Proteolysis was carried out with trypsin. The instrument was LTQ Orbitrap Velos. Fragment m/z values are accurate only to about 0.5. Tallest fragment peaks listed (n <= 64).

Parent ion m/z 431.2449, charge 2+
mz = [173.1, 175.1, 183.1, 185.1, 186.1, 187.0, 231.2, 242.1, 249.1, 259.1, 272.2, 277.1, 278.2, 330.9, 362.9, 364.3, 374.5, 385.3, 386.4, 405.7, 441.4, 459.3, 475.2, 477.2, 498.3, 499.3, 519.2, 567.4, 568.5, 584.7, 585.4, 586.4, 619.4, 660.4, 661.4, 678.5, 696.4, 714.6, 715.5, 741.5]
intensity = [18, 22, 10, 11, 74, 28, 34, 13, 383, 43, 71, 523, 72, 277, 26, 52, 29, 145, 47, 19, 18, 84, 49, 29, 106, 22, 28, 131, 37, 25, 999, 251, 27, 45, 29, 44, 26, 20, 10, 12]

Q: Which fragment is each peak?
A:
y1 175.1
a2 249.1
b2-H2O 259.1
y2 272.2
b2 277.1
b3 364.3
y3 385.3
y3+i 386.4
b4-H2O 459.3
b4 477.2
y4 498.3
y4+i 499.3
y5-H2O 567.4
y5-H2O+i 568.5
y5 585.4
y5+i 586.4
y6-H2O 696.4

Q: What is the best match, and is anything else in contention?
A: FESILPR (90%)

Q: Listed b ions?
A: b2, b3 and b4.

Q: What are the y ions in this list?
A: y1, y2, y3, y4 and y5.

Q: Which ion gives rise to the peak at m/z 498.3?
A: The peak at m/z 498.3 is assigned to y4, which represents the last 4 residues (ILPR), charge 1+.